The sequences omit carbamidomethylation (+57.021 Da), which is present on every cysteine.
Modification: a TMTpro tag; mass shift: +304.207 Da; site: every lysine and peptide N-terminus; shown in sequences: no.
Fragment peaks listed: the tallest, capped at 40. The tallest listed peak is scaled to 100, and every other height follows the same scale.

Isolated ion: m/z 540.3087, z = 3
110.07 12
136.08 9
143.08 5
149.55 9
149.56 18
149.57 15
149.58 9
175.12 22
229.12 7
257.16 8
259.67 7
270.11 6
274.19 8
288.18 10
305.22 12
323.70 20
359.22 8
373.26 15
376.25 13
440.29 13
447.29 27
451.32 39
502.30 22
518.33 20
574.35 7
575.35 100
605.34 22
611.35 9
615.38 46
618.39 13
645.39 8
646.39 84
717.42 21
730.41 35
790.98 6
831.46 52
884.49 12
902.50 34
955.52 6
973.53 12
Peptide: AAAGAAATDLEVVR
How sure: almost certain, 99%
Alternatives: none close
Modified residues: only the fixed ones | Calculated mass: 1617.9011 Da | Precursor mass error: +2.0 ppm | Backbone bonds with an ion: 13 of 13 | Organism: Mus musculus | Precursor neutral mass: 1617.904 Da
Explained peaks: b4 (575.35), b5 (646.39), y7 (831.46), y5 (615.38), y6 (730.41), y8 (902.50), b2 (447.29), y4 (502.30), y1 (175.12), b6 (717.42), b3 (518.33), y3 (373.26), a5 (618.39), b1 (376.25), tag ion (305.22), y9 (973.53), y8-H2O (884.49), y2 (274.19), y2-NH3 (257.16), int(DL) (229.12), y9-H2O (955.52), int(AA) (143.08)

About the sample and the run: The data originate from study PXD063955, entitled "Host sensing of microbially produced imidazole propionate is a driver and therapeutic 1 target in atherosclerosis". The sample was taken from Mus musculus. Digestion of the proteins employed trypsin. Acquisition: HCD on Orbitrap Fusion.